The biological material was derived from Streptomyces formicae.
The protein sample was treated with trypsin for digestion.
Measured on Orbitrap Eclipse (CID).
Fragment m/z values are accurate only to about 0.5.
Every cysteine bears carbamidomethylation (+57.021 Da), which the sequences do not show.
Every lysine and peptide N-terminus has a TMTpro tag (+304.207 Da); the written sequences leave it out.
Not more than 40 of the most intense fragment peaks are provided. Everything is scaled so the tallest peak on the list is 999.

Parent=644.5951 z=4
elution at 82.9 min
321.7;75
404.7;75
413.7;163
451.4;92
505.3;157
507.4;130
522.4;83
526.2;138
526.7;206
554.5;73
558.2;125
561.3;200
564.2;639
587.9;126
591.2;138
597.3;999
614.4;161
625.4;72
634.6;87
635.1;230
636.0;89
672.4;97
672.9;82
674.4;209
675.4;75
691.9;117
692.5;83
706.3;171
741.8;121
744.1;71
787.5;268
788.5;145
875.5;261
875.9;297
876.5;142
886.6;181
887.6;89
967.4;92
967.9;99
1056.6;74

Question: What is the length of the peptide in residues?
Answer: 21 residues long.

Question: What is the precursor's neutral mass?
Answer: Neutral mass = 4 × (m/z − 1.00728) = 2574.351 Da.

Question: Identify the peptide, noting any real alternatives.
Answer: AEHPSPSAWDHGLVLLVDTAR [very strong]

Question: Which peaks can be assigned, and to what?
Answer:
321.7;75 b3(2+)
404.7;75 b5-H2O(2+)
413.7;163 b5(2+)
451.4;92 ?
505.3;157 b2
507.4;130 b11(3+)
522.4;83 ?
526.2;138 ?
526.7;206 ?
554.5;73 ?
558.2;125 ?
561.3;200 y5
564.2;639 b13(3+)
587.9;126 ?
591.2;138 ?
597.3;999 y11(2+) or b14(3+)
614.4;161 a3
625.4;72 ?
634.6;87 b9(2+)
635.1;230 ?
636.0;89 ?
672.4;97 ?
672.9;82 ?
674.4;209 y6
675.4;75 y6 isotope
691.9;117 b10(2+)
692.5;83 ?
706.3;171 ?
741.8;121 ?
744.1;71 b18(3+)
787.5;268 y7
788.5;145 y7 isotope
875.5;261 ?
875.9;297 y16(2+)
876.5;142 ?
886.6;181 y8
887.6;89 y8 isotope
967.4;92 ?
967.9;99 y18(2+)
1056.6;74 y10

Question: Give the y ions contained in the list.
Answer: y5, y6, y7, y8, y10, y16 and y18.

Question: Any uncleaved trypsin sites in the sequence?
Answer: Zero missed sites.